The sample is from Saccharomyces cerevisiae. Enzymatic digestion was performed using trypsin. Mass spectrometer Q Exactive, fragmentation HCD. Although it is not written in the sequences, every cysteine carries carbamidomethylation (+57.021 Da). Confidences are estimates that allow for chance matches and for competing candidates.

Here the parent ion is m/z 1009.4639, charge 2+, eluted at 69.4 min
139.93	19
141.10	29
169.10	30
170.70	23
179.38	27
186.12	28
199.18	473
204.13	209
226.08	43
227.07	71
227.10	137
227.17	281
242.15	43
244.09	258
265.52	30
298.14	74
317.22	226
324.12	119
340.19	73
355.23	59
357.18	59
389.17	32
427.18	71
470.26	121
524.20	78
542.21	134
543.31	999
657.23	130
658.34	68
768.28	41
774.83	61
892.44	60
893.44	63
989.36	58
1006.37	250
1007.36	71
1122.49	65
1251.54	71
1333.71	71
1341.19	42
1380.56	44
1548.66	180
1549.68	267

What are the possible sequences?
* IIQDPAEEDDSFDPEIGK, 0.99

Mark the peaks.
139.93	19 unknown
141.10	29 PA-CO internal
169.10	30 PA internal
170.70	23 unknown
179.38	27 unknown
186.12	28 y2-H2O
199.18	473 a2
204.13	209 y2
226.08	43 unknown
227.07	71 unknown
227.10	137 PE internal
227.17	281 b2
242.15	43 IQ internal
244.09	258 QD internal
265.52	30 unknown
298.14	74 PAE internal
317.22	226 y3
324.12	119 unknown
340.19	73 PEI internal
355.23	59 b3
357.18	59 IQD internal
389.17	32 unknown
427.18	71 PAEE internal
470.26	121 b4
524.20	78 unknown
542.21	134 PAEED internal
543.31	999 y5
657.23	130 PAEEDD internal
658.34	68 y6
768.28	41 unknown
774.83	61 y14++
892.44	60 y8
893.44	63 y8 13C
989.36	58 unknown
1006.37	250 unknown
1007.36	71 unknown
1122.49	65 y10
1251.54	71 y11
1333.71	71 unknown
1341.19	42 unknown
1380.56	44 unknown
1548.66	180 y14
1549.68	267 unknown